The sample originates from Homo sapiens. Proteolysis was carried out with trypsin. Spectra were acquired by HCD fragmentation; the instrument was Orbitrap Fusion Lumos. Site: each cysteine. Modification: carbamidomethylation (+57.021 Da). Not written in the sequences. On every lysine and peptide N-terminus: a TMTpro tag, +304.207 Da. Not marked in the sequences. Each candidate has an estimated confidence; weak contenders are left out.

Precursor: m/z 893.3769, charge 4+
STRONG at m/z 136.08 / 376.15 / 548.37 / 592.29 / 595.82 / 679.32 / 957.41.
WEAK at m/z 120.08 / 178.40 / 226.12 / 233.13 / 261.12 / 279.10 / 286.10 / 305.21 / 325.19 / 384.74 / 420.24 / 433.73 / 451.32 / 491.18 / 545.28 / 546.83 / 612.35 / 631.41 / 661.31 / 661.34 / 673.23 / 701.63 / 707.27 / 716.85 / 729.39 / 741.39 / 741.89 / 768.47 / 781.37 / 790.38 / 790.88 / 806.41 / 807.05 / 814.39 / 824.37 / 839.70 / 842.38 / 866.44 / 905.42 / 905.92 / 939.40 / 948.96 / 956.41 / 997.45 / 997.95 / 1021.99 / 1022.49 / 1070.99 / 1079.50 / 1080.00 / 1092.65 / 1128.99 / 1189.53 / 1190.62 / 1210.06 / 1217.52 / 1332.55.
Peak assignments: y1 = 451.32, y2 = 548.37, y3 = 729.39, y4 = 866.44, y4²⁺ = 433.73, y7 = 1190.62, y7²⁺ = 595.82, y8²⁺ = 661.34, y10²⁺ = 790.38, y12²⁺ = 905.42, b1 = 420.24, b3 = 592.29, b4 = 679.32, b5 = 842.38, b6 = 957.41, b8 = 1217.52, b9 = 1332.55, y3-H3PO4 = 631.41, y4-H3PO4 = 768.47, y4-H3PO4²⁺ = 384.74, y7-H3PO4 = 1092.65, y7-H3PO4²⁺ = 546.83, y8-H3PO4²⁺ = 612.35, y9-H2O²⁺ = 716.85, y10-H3PO4²⁺ = 741.39, y10-H2O²⁺ = 781.37, y14-H3PO4²⁺ = 997.45, y15-H3PO4²⁺ = 1070.99, b4-H2O = 661.31, b5-H2O = 824.37, b6-H2O = 939.40, a5 = 814.39, a8 = 1189.53, int(PQ) = 226.12, int(PY-CO) = 233.13, int(PY) = 261.12, int(YD) = 279.10, int(PQV) = 325.19, int(YDP) = 376.15, int(DPYD) = 491.18, imm. F = 120.08, imm. Y = 136.08, intact tag = 305.21, y10-H3PO4²⁺+i = 741.89, y10²⁺+i = 790.88, y12²⁺+i = 905.92, y14-H3PO4²⁺+i = 997.95
Match: DGDSYDPYDFS[Phospho]DTEEEMPQVHT[Phospho]PK
Reliability: 0.95
Alternative assignments: DGDSYDPYDFSDT[Phospho]EEEMPQVHT[Phospho]PK (0.05)
Molecular formula: C136[13C]14H220N30[15N]4O60P2S
Calculated mass: 3569.4756 Da
Precursor error: +0.8 ppm
Matched intensity: 87%
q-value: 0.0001
Source protein: DNA replication licensing factor MCM3 (MCM3, P25205)
Location: 701-724
Neutral mass: 3569.478 Da
Residues the ladder does not order: G2-D3, P7-Y8, F10-D12, T13-E14, P18-V20